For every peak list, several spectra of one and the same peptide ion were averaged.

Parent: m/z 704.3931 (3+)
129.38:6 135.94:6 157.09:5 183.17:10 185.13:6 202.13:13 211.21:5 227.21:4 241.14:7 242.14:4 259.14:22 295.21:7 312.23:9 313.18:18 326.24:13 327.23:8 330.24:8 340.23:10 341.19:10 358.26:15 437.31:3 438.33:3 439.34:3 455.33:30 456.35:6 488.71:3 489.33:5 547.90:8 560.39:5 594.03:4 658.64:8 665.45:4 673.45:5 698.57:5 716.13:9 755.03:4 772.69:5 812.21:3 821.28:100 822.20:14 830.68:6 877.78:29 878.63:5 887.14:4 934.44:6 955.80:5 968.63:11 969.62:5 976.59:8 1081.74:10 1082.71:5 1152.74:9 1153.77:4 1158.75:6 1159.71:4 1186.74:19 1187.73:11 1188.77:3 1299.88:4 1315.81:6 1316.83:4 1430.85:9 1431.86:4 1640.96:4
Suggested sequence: SNGVIPLDYALFRPLPPNK, near certain
Mods: none
Molecular formula: C99H155N25O26
Calculated mass: 2110.1575 Da
Share of listed intensity explained: 62%
Residues the ladder does not order: S1-N2, V4-I5, P6-L7, F12-R13, P14-L15, P16-K19
Peak assignments:
b2-NH3	185.13
b2	202.13
b3-H2O	241.14
b3	259.14
a4	330.24
b4-H2O or y3-H2O	340.23
b4-NH3 or y3-NH3	341.19
y3 or b4	358.26
y4-H2O	437.31
y4	455.33
y4+i	456.35
y14(3+)	547.90
y11(2+)	658.64
y6	665.45
p-H2O(3+)	698.57
y12(2+)	716.13
y14-H2O(2+)	812.21
y14(2+)	821.28
y15(2+) or b16(2+)	877.78
y17(2+)	955.80
y8	968.63
y8+i	969.62
y9	1081.74
y9+i	1082.71
y10	1152.74
y10+i	1153.77
y11	1315.81
y11+i	1316.83
y12	1430.85
y12+i	1431.86
y14	1640.96

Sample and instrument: The origin of the sample is Zea mays. Peptides were fragmented with HCD. Fragment tolerance: 0.5 m/z.